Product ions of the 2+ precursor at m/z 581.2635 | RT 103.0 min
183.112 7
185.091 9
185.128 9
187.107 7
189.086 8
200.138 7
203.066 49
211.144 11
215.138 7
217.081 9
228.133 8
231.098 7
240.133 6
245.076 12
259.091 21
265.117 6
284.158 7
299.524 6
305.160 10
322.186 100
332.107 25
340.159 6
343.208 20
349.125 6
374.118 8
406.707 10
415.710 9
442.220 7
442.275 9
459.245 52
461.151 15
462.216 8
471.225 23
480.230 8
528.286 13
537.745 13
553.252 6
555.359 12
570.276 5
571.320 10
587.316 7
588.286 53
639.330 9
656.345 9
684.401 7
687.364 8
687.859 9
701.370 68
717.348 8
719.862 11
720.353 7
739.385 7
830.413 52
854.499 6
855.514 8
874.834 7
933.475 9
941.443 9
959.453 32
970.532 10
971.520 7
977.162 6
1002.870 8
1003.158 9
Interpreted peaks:
- 322.186: y2 +FR
- 459.245: y3 +H
- 588.286: y4 +E
- 701.370: y5 +L
- 830.413: y6 +E
- 415.710: y6²⁺
- 959.453: y7 +E
- 480.230: y7²⁺
- 537.745: y8²⁺ +D
- 203.066: b2 +SD
- 332.107: b3 +E
- 461.151: b4 +E
- 305.160: y2-NH3
- 442.220: y3-NH3
- 570.276: y4-H2O
- 406.707: y6-H2O²⁺
- 941.443: y7-H2O
- 471.225: y7-H2O²⁺
- 217.081: DE-CO internal
- 231.098: EE-CO internal
- 245.076: DE internal
- 259.091: EE internal
- 374.118: DEE internal
First choice: SDEELEHFR
Probability: 99%
Chemical formula: C49H72N14O19
Mass error: +2.3 ppm
Explained intensity: 64%
Protein: DnaK suppressor protein, putative (CT0312, Q8KFL4)
Organism: Chlorobaculum tepidum
Measured neutral mass: 1160.512 Da
Termini: one end was not made by the enzyme

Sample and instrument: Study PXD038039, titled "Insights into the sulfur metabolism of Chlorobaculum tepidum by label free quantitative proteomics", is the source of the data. The sample under study is from Chlorobaculum tepidum TLS. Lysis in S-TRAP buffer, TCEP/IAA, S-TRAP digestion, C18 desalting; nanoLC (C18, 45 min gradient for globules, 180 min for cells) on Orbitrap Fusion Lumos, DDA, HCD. Sample details: material: whole cell lysate; time: 40 hours post incubation. The proteins had been digested by trypsin. Dissociation method: HCD.